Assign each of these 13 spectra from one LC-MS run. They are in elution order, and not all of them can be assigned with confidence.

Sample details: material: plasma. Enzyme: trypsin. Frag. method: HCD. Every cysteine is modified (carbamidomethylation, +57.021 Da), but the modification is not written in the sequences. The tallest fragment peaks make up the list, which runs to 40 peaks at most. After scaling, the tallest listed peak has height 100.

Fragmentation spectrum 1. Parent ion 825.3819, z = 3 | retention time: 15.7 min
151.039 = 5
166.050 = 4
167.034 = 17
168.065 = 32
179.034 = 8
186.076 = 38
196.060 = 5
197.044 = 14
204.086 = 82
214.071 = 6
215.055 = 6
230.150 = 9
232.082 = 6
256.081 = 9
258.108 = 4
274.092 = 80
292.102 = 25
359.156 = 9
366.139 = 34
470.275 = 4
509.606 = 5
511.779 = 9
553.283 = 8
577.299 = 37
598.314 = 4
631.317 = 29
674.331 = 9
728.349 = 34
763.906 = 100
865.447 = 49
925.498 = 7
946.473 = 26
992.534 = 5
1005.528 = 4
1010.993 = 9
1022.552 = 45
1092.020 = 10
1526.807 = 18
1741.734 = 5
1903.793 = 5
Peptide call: unknown

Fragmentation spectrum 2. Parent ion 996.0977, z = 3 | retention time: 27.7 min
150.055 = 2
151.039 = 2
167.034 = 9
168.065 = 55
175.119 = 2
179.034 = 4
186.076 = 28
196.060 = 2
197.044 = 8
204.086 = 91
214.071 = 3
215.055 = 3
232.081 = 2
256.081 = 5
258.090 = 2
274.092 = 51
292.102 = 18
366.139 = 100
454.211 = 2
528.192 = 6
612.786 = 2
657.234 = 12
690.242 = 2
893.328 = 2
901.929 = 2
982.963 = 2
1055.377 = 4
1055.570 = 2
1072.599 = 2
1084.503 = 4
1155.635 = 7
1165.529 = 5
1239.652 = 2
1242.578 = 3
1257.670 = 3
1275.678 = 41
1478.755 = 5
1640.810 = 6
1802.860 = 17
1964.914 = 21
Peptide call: not identified

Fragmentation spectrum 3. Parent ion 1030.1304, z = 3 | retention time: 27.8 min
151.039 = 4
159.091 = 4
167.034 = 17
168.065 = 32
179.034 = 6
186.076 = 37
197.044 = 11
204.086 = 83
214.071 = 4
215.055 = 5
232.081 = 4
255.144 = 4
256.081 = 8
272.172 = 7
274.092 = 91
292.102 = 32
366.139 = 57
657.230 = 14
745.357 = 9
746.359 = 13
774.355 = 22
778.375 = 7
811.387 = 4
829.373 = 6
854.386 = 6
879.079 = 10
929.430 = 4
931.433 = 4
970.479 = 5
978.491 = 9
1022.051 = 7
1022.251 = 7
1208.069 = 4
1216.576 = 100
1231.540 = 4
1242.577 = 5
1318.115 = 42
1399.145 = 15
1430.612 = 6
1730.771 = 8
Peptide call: none found

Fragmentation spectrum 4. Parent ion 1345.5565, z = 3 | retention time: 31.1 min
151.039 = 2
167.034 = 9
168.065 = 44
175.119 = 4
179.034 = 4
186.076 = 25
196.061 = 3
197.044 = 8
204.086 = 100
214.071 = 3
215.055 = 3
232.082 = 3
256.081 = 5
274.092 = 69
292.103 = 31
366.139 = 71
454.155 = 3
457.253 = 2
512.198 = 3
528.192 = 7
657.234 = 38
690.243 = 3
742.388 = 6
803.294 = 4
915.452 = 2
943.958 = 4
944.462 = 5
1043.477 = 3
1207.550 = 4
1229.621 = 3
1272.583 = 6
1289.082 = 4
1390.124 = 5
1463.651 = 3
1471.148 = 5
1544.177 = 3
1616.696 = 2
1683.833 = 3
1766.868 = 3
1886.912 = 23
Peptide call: LAN(+2350.83)LTQGEDQYYLR [fairly high]
Formula: C164H260N26O90
Calculated mass: 4033.6568 Da
Precursor error: -2.3 ppm
Backbone bonds with an ion: 4 of 13
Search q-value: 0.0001
Annotated peaks: y1 at 175.12; y5 at 742.39; y8 at 1043.48; y10 at 1272.58; ox HexNAc-2H2O at 168.07; ox HexNAc-H2O at 186.08; ox HexNAc at 204.09; ox NeuAc-H2O at 274.09; ox NeuAc at 292.10; ox HexHexNAc at 366.14; ox HexHexNAcFuc at 512.20; ox Hex2HexNAc at 528.19; ox HexHexNAcNeuAc at 657.23; Y1^2 at 943.96; Y4^2 at 1207.55; Y0 at 1683.83; Y1 at 1886.91; Y1^2 M+1 at 944.46

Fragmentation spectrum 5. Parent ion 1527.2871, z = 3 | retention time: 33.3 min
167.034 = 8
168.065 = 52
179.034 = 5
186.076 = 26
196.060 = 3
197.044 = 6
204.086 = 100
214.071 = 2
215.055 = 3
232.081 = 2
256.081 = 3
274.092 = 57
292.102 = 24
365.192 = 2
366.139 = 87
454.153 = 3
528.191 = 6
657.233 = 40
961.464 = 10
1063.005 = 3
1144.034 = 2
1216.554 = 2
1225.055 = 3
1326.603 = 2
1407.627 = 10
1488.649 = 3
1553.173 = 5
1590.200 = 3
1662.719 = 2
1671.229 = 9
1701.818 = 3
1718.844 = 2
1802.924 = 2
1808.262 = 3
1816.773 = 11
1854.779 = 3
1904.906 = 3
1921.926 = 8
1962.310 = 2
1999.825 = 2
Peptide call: no confident match

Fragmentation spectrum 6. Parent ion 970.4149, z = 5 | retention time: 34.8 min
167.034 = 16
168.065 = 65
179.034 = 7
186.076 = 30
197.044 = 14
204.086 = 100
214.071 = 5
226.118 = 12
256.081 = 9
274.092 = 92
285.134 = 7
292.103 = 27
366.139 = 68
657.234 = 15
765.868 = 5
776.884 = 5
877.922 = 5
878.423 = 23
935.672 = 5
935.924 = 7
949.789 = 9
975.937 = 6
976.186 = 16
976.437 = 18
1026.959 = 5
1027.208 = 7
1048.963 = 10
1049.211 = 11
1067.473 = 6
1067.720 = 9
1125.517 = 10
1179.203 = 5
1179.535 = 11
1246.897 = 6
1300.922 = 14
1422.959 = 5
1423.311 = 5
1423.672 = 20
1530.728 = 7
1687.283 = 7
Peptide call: unidentified

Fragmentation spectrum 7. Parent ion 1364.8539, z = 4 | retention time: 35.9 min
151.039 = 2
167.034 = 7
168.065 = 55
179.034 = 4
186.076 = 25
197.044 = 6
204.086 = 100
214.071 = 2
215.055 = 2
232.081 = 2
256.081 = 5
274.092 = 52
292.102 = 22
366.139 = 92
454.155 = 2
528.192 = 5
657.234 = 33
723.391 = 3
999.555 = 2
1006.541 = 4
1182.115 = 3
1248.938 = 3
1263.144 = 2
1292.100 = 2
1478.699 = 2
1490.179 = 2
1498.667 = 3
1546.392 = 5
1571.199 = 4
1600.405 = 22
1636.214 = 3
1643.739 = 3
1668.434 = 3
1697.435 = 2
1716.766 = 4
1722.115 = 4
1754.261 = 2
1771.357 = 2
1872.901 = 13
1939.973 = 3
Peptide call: no reliable match

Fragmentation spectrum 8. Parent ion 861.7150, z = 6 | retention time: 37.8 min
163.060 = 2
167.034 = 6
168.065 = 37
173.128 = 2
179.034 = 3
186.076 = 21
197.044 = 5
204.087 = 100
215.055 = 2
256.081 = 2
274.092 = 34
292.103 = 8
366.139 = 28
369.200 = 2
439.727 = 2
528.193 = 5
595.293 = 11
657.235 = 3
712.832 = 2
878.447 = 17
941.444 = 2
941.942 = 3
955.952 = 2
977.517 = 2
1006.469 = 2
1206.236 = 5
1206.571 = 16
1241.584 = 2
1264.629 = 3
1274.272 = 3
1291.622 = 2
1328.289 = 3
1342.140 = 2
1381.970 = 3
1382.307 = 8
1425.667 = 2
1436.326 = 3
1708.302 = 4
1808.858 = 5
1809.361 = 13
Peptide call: SLGNVNFTVSAEALESQELCGTEVPSVPEHGR plus an N-glycan near 1752 Da; its composition is open [fairly high]
Annotated peaks: y3 at 369.20; y5 at 595.29; y8 at 878.45; y8^2 at 439.73; y9 at 977.52; y12 at 1264.63; y13^2 at 712.83; y17^2 at 941.44; y23^2 at 1241.58; a2 at 173.13; ox HexNAc-2H2O at 168.07; ox HexNAc-H2O at 186.08; ox HexNAc at 204.09; ox NeuAc-H2O at 274.09; ox NeuAc at 292.10; ox HexHexNAc at 366.14; ox Hex2HexNAc at 528.19; ox HexHexNAcNeuAc at 657.24; Y1^3 at 1206.24; Y4^3 at 1381.97; Y1^2 at 1808.86; y17^2 M+1 at 941.94; Y1^3 M+1 at 1206.57; Y4^3 M+1 at 1382.31; Y1^2 M+1 at 1809.36

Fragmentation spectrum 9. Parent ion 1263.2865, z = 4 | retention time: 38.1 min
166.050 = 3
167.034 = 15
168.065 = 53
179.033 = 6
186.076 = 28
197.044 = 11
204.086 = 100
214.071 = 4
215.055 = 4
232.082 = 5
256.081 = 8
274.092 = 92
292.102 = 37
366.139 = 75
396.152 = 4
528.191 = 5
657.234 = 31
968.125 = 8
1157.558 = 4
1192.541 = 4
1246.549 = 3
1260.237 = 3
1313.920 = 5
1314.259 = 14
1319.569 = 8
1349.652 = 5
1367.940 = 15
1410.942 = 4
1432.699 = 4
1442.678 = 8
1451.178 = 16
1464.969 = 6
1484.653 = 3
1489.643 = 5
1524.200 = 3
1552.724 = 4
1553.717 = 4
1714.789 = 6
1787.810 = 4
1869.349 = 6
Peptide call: unassigned

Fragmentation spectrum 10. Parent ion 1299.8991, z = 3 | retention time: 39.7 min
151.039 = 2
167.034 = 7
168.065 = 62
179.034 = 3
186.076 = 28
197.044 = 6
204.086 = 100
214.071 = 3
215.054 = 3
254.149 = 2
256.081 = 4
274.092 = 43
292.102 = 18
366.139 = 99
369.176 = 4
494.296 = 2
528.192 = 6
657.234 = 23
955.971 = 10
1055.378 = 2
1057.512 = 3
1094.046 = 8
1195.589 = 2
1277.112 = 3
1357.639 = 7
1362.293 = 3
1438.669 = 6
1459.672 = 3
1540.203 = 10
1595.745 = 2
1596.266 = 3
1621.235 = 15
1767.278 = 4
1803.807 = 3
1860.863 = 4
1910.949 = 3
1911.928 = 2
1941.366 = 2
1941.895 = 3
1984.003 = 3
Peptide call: unknown

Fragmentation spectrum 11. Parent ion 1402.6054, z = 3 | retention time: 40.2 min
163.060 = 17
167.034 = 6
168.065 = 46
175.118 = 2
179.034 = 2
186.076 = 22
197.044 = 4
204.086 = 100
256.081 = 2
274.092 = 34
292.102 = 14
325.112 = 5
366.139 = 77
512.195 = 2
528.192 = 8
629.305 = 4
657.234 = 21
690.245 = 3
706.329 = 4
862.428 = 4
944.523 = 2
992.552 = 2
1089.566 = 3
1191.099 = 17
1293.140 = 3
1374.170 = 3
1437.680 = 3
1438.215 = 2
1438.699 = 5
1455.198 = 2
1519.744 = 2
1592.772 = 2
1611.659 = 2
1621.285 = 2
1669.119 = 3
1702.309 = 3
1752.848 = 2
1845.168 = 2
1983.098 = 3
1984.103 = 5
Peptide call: no reliable match

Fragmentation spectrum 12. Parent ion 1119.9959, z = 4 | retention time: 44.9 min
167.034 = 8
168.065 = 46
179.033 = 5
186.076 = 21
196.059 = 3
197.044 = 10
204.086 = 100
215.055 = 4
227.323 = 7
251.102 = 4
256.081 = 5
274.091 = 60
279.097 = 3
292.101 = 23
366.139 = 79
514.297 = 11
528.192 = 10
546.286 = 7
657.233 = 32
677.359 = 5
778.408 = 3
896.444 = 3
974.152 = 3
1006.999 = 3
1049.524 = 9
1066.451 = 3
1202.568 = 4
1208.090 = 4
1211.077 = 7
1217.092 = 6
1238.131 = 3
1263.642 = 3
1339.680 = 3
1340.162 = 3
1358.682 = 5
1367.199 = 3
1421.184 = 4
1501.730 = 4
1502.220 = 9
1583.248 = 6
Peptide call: TAFITN(+2204.77)FTLTIDGVTYPGNVK [fairly high]
Formula: C189H298N30O93
Calculated mass: 4475.9511 Da
Precursor error: +0.7 ppm
Backbone bonds with an ion: 6 of 20
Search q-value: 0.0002
Annotated peaks: y5 at 514.30; y6 at 677.36; y7 at 778.41; y10 at 1049.52; y12 at 1263.64; b8 at 896.44; ox HexNAc-2H2O at 168.07; ox HexNAc-H2O at 186.08; ox HexNAc at 204.09; ox NeuAc-H2O at 274.09; ox NeuAc at 292.10; ox HexHexNAc at 366.14; ox Hex2HexNAc at 528.19; ox HexHexNAcNeuAc at 657.23; Y1^2 at 1238.13; Y2^2 at 1339.68; Y4^2 at 1501.73; Y4^2 M+1 at 1502.22

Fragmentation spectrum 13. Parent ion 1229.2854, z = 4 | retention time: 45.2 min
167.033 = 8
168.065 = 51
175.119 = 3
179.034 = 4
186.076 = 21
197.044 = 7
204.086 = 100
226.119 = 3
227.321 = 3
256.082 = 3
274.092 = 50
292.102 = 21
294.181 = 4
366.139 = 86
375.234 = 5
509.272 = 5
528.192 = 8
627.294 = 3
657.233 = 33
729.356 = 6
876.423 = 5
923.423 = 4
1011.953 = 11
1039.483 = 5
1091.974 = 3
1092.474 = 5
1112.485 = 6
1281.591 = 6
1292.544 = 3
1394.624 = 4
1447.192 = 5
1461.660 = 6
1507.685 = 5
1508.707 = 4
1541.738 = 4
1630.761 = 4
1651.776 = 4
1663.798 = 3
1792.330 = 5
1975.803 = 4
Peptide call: no confident match